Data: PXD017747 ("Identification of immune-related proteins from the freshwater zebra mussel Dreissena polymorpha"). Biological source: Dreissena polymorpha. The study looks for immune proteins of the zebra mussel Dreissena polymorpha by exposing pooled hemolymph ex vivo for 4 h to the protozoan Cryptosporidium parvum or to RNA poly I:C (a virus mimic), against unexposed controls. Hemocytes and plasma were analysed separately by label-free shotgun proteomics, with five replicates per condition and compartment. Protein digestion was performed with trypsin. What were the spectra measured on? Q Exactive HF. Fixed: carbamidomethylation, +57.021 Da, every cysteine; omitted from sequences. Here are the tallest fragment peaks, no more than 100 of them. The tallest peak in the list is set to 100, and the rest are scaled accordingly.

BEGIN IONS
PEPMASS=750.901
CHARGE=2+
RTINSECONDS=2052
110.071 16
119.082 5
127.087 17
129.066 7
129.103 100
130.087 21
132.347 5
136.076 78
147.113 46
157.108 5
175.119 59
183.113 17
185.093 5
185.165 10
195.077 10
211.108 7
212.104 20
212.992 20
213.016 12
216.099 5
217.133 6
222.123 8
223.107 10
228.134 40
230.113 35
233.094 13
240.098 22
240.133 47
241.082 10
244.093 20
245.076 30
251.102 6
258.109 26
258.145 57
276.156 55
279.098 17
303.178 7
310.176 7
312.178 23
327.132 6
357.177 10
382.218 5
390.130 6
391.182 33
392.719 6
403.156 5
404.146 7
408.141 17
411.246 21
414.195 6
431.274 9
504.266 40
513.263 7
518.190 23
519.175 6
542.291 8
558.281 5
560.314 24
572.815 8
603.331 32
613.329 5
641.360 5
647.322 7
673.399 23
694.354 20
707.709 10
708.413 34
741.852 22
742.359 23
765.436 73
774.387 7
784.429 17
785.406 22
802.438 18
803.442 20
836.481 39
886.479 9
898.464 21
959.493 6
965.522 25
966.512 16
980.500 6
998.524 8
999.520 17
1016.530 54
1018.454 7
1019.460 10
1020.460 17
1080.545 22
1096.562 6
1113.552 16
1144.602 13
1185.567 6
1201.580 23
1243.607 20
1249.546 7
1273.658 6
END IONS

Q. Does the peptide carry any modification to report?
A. Negative.

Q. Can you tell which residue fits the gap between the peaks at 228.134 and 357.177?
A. That is a gap of 129.043, so it matches glutamate (E) (residue mass 129.043).

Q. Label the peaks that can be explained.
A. y1 +K 147.113; y2 +E 276.156; y3 +D 391.182; y4 +L 504.266; y5 +V 603.331; y8 +DQI 959.493; y9 +G 1016.530; y10 +K 1144.602; y10^2+ 572.815; y11 +E 1273.658; y12^2+ +N 694.354; b2 +IN 228.134; b3 +E 357.177; b5 +KG 542.291; b8 +DQI 898.464; b11^2+ +VLD 613.329; y1-H2O 129.103; y1-NH3 130.087; y2-H2O 258.145; y9-H2O 998.524; b2-NH3 211.108; b9-NH3 980.500; internal GDQI 414.195

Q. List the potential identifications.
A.
- INEKGDQIVLDEK	near certain
Probable second peptide in the scan: QEYDEAGPSIVHR (2+), giving y1 175.119; b2 258.109; y2 312.178; y3 411.246; y6 708.413; y7 765.436; y9 965.522; y10 1080.545; y11 1243.607